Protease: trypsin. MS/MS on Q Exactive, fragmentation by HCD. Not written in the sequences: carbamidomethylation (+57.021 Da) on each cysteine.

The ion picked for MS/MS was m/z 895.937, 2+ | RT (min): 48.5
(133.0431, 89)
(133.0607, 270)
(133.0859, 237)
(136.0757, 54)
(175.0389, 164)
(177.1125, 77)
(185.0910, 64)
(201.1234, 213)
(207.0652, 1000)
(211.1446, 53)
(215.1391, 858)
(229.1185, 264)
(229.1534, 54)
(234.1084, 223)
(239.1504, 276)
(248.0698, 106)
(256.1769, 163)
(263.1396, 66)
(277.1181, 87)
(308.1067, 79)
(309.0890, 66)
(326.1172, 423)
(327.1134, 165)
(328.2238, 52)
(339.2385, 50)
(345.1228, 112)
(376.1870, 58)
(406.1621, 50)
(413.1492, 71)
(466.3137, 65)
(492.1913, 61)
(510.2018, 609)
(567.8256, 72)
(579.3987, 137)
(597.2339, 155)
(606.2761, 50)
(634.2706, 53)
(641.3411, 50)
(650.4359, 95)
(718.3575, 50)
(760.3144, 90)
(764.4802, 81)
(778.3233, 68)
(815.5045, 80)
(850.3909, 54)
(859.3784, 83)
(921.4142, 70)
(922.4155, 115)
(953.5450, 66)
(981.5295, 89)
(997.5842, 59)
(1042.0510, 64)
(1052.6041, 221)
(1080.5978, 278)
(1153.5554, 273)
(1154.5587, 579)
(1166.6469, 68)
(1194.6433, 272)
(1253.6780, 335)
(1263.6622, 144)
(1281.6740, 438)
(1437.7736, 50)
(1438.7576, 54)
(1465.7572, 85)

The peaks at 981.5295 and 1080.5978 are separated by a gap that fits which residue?
The gap amounts to 99.0683; the matching residue is valine (V) at residue mass 99.0684.

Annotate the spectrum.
[(326.1172, "y2"), (413.1492, "y3"), (510.2018, "y4"), (597.2339, "y5"), (256.1769, "b2"), (466.3137, "b4"), (579.3987, "b5"), (650.4359, "b6"), (764.4802, "b7"), (981.5295, "b9"), (1080.5978, "b10"), (1194.6433, "b11"), (1281.6740, "b12"), (641.3411, "b12++"), (1465.7572, "b14"), (308.1067, "y2-H2O"), (492.1913, "y4-H2O"), (239.1504, "b2-NH3"), (1263.6622, "b12-H2O"), (1052.6041, "a10"), (1166.6469, "a11"), (1253.6780, "a12"), (327.1134, "int PSC-H2O"), (345.1228, "int PSC"), (133.0431, "C(cam) immonium")]

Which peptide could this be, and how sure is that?
VRPLLANCGVNSPSCF (very high, 99%)